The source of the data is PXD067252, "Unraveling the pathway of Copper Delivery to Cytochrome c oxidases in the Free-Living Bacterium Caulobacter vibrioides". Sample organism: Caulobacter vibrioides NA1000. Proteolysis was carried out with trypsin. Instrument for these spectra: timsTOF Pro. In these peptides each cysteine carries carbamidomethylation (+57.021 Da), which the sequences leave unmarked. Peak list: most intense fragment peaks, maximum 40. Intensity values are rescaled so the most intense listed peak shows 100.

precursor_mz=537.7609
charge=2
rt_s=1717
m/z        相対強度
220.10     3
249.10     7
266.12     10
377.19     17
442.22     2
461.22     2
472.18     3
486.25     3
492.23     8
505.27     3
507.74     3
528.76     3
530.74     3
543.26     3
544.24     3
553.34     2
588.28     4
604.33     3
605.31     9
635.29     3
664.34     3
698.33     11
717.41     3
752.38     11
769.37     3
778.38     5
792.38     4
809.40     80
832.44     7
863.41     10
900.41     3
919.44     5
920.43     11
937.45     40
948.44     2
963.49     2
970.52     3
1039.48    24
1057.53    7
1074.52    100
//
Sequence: HQGFLDAMR [high]
Chemical formula: C46H71N15O13S | Calculated mass: 1073.5076 Da | Matched intensity: 76% | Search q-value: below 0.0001 | From protein: LacI-family transcriptional regulator (CCNA_02132, A0A0H3C9V7) | Residues: 199-207 | Residues the ladder does not order: none
Ion assignments: {"b2-NH3+": 249.10, "b2+": 266.12, "y3+": 377.19, "y4+": 492.23, "p-H2O++": 528.76, "y5-NH3+": 588.28, "y5+": 605.31, "b6+": 698.33, "y6+": 752.38, "b7+": 769.37, "y7-NH3+": 792.38, "y7+": 809.40, "b8+": 900.41, "y8-H2O+": 919.44, "y8-NH3+": 920.43, "y8+": 937.45, "p+": 1074.52}